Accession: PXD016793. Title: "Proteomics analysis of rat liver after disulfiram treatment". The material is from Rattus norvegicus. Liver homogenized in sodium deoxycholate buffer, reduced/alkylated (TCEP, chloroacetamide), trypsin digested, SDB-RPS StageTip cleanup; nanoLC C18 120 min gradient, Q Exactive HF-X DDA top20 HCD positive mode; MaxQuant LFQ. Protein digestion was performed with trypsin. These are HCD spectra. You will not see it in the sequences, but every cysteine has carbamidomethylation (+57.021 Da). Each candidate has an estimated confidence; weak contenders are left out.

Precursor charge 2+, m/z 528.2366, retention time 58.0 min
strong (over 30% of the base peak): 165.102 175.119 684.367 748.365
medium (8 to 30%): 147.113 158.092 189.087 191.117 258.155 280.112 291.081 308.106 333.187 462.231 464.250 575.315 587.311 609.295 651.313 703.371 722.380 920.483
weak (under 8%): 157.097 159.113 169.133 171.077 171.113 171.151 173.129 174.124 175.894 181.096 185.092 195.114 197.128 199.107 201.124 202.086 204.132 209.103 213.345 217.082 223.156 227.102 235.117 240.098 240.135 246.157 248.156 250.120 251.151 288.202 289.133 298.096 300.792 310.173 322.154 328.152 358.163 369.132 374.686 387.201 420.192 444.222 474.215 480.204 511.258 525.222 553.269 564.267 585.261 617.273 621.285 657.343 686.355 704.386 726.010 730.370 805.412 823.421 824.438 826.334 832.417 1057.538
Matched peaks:
m/z 158.092: y1-NH3
m/z 175.119: y1
m/z 258.155: y2-CH4SO
m/z 280.112: a2
m/z 308.106: b2
m/z 322.154: y2
m/z 374.686: y6(2+)
m/z 387.201: y3-CH4SO
m/z 587.311: y5-CH4SO
m/z 651.313: y5
m/z 684.367: y6-CH4SO
m/z 748.365: y6
Shortlist: {"FCPSIEM(ox)R": "probable"}
PTMs: oxidation on M7
Formula: C44H70N12O14S2
Monoisotopic mass: 1054.4576 Da
Share of listed intensity explained: 33%
Cleavages seen: 4 of 7
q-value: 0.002
Species: Rattus norvegicus
Precursor neutral mass: 1054.459 Da
Order not fixed by the main ion series: F1-C2, S4-E6
Probable second peptide in the scan: SEKEFQEQLESAR (3+, m/z 527.59): b2 217.082, y2 246.157, y3 333.187, y4 462.231, b4 474.215, y5 575.315, b5 621.285, y6 703.371, y7 832.417